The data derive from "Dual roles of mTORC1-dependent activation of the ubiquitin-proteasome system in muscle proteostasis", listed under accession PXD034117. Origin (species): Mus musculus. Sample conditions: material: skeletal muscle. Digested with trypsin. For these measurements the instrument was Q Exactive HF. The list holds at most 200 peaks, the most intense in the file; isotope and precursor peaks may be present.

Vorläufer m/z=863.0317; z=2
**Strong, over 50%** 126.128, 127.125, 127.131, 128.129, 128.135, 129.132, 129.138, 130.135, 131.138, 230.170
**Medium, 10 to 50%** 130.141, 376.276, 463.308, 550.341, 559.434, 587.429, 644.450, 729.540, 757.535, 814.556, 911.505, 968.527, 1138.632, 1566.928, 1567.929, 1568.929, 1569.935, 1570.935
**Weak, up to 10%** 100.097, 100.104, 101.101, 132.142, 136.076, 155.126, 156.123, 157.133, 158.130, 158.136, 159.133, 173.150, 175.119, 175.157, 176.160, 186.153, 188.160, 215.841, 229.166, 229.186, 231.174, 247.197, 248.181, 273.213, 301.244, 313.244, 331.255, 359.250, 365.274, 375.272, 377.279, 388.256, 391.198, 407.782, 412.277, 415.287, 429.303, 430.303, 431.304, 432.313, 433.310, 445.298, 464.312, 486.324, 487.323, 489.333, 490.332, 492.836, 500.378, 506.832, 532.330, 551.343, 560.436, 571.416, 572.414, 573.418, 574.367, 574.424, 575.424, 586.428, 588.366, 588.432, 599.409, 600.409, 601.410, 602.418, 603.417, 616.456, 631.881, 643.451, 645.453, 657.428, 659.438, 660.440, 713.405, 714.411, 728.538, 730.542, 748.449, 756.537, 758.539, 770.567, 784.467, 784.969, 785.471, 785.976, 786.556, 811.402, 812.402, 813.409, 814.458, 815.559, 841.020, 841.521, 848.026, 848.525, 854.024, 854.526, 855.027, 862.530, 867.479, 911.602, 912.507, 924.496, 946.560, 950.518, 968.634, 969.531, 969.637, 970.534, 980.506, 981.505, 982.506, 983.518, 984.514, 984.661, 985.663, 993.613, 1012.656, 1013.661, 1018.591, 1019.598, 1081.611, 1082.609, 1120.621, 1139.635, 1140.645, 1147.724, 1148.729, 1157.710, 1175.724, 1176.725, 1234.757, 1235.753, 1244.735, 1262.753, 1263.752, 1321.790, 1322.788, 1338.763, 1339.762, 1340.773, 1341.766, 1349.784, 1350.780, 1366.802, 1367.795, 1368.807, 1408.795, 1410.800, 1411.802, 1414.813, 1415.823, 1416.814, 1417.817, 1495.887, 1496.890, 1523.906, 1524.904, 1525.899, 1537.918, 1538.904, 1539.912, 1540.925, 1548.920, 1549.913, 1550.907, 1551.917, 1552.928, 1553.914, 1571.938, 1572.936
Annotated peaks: reporter 126.128, reporter 127.125, reporter 127.131, reporter 128.129, reporter 128.135, reporter 129.132, reporter 129.138, reporter 130.135, reporter 130.141, reporter 131.138, reporter 13C 132.142, Y immonium 136.076, intact tag 230.170, intact tag 13C 231.174, y1-NH3 359.250, y1 376.276, y1 13C 377.279, y2-H2O 445.298, y2 463.308, y2 13C 464.312, b6²⁺ 506.832, y3-H2O 532.330, y3 550.341, y3 13C 551.343, a1 559.434, a1 13C 560.436, b1 587.429, b7²⁺ 588.366, b1 13C 588.432, a2 616.456, b8²⁺ 631.881, b2 644.450, b2 13C 645.453, y4 713.405, y4 13C 714.411, a3 729.540, a3 13C 730.542, b3 757.535, b3 13C 758.539, a4 786.556, y5 814.458, b4 814.556, b4 13C 815.559, parent-H2O²⁺ 854.024, parent-H2O²⁺ 13C 854.526, parent-H2O²⁺ 13C2 855.027, y6 911.505, b5 911.602, y6 13C 912.507, y7-H2O 950.518, y7 968.527, y7 13C 969.531, y7 13C2 970.534, a6 984.661, a6 13C 985.663, b6 1012.656, b6 13C 1013.661, y8 1081.611, y8 13C 1082.609, y9-H2O 1120.621, y9 1138.632, y9 13C 1139.635, y9 13C2 1140.645, a7 1147.724, a7 13C 1148.729, b7-H2O 1157.710, b7 1175.724, b7 13C 1176.725, a8 1234.757, a8 13C 1235.753, b8-H2O 1244.735, b8 1262.753, b8 13C 1263.752, a9 1321.790, a9 13C 1322.788, b9 1349.784, b9 13C 1350.780
Hits:
#1 [+229.1629]-K[+229.1629]GIGPTYSSK[+229.1629] (confident, 99%)
Mods: a TMT 6/10/11-plex tag on the N-terminus, a TMT 6/10/11-plex tag on K1 and a TMT 6/10/11-plex tag on K10
Molecular formula: C70[13C]12H136N15[15N]3O21
Matched intensity: 81%
Source protein: Adenylosuccinate synthetase isozyme 1 (Adss1, P28650)
Location: 165-174
Precursor neutral mass: 1724.049 Da
Order not fixed by the main ion series: none